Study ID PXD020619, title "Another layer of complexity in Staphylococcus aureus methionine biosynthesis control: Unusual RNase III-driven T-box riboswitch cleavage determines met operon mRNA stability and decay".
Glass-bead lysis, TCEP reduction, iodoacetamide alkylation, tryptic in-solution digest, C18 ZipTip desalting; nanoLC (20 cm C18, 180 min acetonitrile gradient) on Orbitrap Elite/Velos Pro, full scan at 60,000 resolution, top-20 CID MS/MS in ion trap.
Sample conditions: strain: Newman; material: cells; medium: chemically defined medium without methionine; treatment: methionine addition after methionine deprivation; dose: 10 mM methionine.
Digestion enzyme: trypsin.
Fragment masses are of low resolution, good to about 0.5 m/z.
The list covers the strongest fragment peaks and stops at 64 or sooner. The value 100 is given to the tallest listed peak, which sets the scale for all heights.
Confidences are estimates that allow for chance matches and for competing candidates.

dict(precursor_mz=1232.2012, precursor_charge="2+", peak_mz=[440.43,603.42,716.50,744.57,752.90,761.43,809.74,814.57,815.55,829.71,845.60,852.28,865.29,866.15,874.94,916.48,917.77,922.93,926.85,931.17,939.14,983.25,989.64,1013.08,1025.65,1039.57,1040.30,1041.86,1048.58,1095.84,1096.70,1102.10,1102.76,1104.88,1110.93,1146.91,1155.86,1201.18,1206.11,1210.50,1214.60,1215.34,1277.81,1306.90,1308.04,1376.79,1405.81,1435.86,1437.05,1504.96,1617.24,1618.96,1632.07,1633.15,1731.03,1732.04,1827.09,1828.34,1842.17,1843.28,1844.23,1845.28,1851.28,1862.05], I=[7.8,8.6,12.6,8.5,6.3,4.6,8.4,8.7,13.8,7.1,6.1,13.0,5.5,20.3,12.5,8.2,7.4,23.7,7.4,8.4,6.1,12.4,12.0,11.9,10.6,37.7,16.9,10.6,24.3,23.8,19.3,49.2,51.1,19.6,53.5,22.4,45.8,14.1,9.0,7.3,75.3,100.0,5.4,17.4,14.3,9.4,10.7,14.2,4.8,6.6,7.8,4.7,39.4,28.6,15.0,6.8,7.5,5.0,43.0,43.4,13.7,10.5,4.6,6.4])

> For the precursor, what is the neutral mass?
That works out to 2462.388 Da: (m/z − 1.00728) × 2.

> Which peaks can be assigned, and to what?
y4 at 440.43, y5 at 603.42, y6 at 716.50, b13^2 at 761.43, b7-H2O at 814.57, b7-NH3 at 815.55, y7 at 829.71, b16^2 at 931.17, y17^2 at 989.64, y9 at 1041.86, b19^2 at 1104.88, y19^2 at 1110.93, b11-NH3 at 1277.81, y11 at 1306.90, y11 isotope at 1308.04, b12-NH3 at 1405.81, y12 at 1435.86, y12 isotope at 1437.05, b13-NH3 at 1504.96, y14 at 1632.07, y14 isotope at 1633.15, b15-NH3 at 1731.03, b15-NH3 isotope at 1732.04, y16 at 1842.17, y16 isotope at 1843.28

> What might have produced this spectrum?
QDQNK(+8)PLPVEHQVLIIYALTK(+8)
Estimated confidence: 0.99

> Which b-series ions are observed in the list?
b13, b16 and b19.

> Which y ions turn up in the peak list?
y4, y5, y6, y7, y9, y11, y12, y14, y16, y17 and y19.

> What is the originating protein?
ATP synthase subunit alpha (atpA, A6QIU9), residues 422 to 442.